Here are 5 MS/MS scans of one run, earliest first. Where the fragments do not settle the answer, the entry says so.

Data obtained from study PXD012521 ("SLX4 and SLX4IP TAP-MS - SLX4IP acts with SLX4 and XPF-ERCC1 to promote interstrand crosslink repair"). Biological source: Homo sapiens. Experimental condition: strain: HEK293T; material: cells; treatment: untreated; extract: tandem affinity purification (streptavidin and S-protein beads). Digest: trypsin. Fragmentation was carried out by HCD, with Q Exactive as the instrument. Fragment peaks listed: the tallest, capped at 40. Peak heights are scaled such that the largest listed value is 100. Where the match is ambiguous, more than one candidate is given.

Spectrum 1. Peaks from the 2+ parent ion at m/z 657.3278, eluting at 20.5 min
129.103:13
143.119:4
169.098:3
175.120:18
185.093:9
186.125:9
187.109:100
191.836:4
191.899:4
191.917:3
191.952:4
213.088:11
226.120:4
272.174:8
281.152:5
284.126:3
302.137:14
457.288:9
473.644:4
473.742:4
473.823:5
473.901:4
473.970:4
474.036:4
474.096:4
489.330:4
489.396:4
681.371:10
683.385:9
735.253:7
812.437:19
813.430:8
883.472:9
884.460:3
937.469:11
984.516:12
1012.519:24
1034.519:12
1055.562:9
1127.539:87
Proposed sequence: GLVRQEEAEDPA [highly likely]
Theoretical neutral mass: 1312.6259 Da; Precursor neutral mass: 1312.641 Da; Peptide ends: one end was not made by the enzyme
Identified fragments: y2+ = 187.109, b10+ = 1127.539, b9+ = 1012.519, b7+ = 812.437, y3+ = 302.137, a9+ = 984.516, int(DP) = 213.088, b8+ = 883.472, b6+ = 683.385, int(DP-CO) = 185.093, a2+ = 143.119, y2-H2O+ = 169.098, y3-H2O+ = 284.126

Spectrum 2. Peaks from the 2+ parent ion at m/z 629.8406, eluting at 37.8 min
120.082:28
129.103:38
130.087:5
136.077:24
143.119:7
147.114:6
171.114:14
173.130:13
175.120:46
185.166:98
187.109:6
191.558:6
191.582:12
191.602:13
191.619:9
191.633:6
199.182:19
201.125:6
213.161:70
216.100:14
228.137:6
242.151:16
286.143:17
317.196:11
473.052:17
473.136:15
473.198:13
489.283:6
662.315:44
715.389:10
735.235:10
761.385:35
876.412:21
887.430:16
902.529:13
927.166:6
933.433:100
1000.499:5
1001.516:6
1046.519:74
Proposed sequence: VLLGDVS[Formyl]TEAAR [more likely than not] or VLLGDVST[Formyl]EAAR [less likely]
Localization is not certain.
Precursor neutral mass: 1257.667 Da
Identified fragments, taking the likeliest candidate: y9+ = 933.433, a2+ = 185.166, y10+ = 1046.519, b2+ = 213.161, y1+ = 175.120, y6+ = 662.315, y7+ = 761.385, y8+ = 876.412, int(LGD) = 286.143, int(LG) = 171.114, y3+ = 317.196, int(LG-CO) = 143.119

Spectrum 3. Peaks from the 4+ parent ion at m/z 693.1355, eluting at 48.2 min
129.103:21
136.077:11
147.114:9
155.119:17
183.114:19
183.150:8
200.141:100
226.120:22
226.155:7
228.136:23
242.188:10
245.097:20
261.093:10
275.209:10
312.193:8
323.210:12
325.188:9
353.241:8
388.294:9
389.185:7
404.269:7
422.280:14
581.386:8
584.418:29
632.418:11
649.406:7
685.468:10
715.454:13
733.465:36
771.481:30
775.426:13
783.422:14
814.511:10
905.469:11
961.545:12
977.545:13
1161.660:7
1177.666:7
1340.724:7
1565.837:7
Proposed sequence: NLPPKVPITPM[Oxidation]PQYSIM[Dioxidation]ETPVLKK [more likely than not] or NLPPKVPITP[Oxidation]MPQYSIM[Dioxidation]ETPVLKK [less likely]
Localization is not certain.
Precursor neutral mass: 2768.513 Da
Identified fragments, taking the likeliest candidate: a2+ = 200.141, y5+ = 584.418, b2+ = 228.136, int(PQ) = 226.120, y1-H2O+ = 129.103, int(PM[Oxidation]) = 245.097, y13++ = 783.422, int(PPKV) = 422.280, y8+ = 977.545, int(PPK) = 323.210, Y immonium = 136.077, y15++ = 905.469, int(PPKVPI) = 632.418, y7+ = 814.511, y2+ = 275.209, int(LK) = 242.188, y6+ = 685.468, y3+ = 388.294, y1+ = 147.114, b3+ = 325.188, int(PIT) = 312.193, int(PQY) = 389.185, y11+ = 1340.724, b6+ = 649.406, int(PK) = 226.155, y10+ = 1177.666, y13+ = 1565.837

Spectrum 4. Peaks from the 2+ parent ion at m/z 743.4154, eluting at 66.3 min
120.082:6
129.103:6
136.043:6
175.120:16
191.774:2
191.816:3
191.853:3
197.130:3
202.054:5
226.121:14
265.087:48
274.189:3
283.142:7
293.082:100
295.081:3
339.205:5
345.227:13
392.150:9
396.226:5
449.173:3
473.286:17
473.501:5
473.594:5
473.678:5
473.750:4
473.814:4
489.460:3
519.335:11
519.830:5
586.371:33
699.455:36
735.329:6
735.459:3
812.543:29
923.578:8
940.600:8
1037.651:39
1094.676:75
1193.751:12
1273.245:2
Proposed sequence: M[Dioxidation]EVGPQLLLQAVR [highly likely]
Theoretical neutral mass: 1484.8021 Da; Precursor neutral mass: 1484.816 Da
Identified fragments: b2+ = 293.082, y10+ = 1094.676, a2+ = 265.087, y9+ = 1037.651, y6+ = 699.455, y5+ = 586.371, y7+ = 812.543, y4+ = 473.286, y1+ = 175.120, int(PQ) = 226.121, y3+ = 345.227, y11+ = 1193.751, y9++ = 519.335, b3+ = 392.150, y8+ = 940.600, y8-NH3+ = 923.578, int(GPQ) = 283.142, a1+ = 136.043, int(PQL) = 339.205, int(GPQL) = 396.226, y2+ = 274.189, b4+ = 449.173

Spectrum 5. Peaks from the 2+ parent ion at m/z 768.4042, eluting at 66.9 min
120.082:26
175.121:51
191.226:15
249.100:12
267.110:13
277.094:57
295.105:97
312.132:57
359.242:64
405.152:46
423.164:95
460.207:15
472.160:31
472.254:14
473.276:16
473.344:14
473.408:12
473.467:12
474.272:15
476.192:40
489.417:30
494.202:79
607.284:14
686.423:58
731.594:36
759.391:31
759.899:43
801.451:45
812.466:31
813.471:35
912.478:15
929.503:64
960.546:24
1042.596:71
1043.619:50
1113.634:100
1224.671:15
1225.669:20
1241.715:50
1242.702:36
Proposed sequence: [Formyl]-EHQALQDLVDLAR [highly likely]
Theoretical neutral mass: 1534.7740 Da; Precursor neutral mass: 1534.794 Da
Identified fragments: y10+ = 1113.634, b2+ = 295.105, b3+ = 423.164, b4+ = 494.202, y9+ = 1042.596, y8+ = 929.503, y3+ = 359.242, y6+ = 686.423, b2-H2O+ = 277.094, y1+ = 175.121, b3-H2O+ = 405.152, y7+ = 801.451, parent-H2O++ isotope = 759.899, b4-H2O+ = 476.192, parent-H2O++ = 759.391, y11-NH3+ isotope = 1225.669, y4+ = 474.272, y11-NH3+ = 1224.671, y8-NH3+ = 912.478, b5+ = 607.284, a2+ = 267.110